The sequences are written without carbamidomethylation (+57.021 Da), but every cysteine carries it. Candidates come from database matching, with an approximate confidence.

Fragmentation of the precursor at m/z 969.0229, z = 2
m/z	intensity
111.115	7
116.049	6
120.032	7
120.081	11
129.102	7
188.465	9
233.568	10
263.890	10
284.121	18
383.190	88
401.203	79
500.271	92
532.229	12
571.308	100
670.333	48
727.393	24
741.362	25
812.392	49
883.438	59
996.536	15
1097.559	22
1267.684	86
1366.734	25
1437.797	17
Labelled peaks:
ion	m/z
b6	571.308
b5	500.271
b4-H2O	383.190
y13	1267.684
b4	401.203
y9	883.438
y8	812.392
y6	670.333
y7	741.362
y14	1366.734
b8	727.393
y11	1097.559
b3-H2O	284.121
y15	1437.797
y10	996.536
immonium F	120.081
ID: (ac)-ASTVVAVGLTIAAAGFAGRY [0.99]
Precursor mass error: -5.5 ppm | Backbone bonds with an ion: 11 of 19 | From protein: Mitochondrial import inner membrane translocase subunit TIM14 (DNAJC19, Q96DA6) | Position in protein: 2-21 | Organism: Homo sapiens | Neutral mass: 1936.031 Da

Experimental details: Sample: Homo sapiens. Dissociation method: HCD.